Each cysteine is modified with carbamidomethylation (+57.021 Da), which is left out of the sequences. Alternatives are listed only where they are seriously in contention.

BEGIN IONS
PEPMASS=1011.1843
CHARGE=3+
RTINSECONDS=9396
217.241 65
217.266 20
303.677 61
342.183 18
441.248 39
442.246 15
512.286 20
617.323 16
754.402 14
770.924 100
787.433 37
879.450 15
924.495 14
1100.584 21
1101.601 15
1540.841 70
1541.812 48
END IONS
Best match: SDATEFIIDGDTLIPPFVALEGLGENVAK (prob. 0.60)
Assigned peaks: 770.924 y15++, 1540.841 y15+, 441.248 int. PPFV, 787.433 y8+, 512.286 int. PPFVA, 342.183 int. PPF, 617.323 y6+

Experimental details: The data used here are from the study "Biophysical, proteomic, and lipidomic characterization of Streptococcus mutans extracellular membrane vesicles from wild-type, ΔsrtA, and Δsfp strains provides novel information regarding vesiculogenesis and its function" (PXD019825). The sample under study is from Streptococcus mutans serotype C. The sample was digested using trypsin. Acquired on Q Exactive HF.